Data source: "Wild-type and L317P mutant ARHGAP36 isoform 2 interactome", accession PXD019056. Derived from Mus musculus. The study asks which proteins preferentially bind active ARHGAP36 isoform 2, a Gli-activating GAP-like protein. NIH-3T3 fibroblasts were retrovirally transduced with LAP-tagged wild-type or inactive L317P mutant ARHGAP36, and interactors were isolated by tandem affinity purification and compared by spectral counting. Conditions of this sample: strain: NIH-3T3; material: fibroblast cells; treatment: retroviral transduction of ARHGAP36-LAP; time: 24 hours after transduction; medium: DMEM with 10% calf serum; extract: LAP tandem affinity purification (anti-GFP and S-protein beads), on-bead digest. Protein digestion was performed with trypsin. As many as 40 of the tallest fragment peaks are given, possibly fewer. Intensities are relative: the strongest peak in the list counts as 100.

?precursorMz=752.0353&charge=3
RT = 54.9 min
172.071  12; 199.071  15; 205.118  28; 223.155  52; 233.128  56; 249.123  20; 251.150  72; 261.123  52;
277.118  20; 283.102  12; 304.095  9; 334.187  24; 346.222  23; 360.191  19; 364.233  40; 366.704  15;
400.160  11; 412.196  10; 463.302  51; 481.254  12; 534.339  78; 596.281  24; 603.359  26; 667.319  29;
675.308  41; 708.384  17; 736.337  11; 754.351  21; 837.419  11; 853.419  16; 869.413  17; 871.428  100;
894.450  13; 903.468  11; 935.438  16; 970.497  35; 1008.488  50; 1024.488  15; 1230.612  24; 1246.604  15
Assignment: HIIVAC[Propionamide]EGNP[Oxidation]YVPVHFDASV (moderate, 70%)
Neutral mass: 2253.084 Da
Labelled peaks: y8 = 871.428 | b5 = 534.339 | b2 = 251.150 | a2 = 223.155 | b4 = 463.302 | b9 = 1008.488 | y6 = 675.308 | b3 = 364.233 | y9 = 970.497 | int PVHFDA = 667.319 | y2 = 205.118 | int PVH = 334.187 | int PVHFD = 596.281 | b3-H2O = 346.222 | int P[Oxidation]Y-CO = 249.123 | int P[Oxidation]Y = 277.118 | int YVP = 360.191 | b6 = 708.384 | y8-H2O = 853.419 | y11 = 1246.604 | b8 = 894.450 | int PVHF = 481.254 | int GN = 172.071 | b7 = 837.419 | int HFD = 400.160 | int C[Propionamide]E = 304.095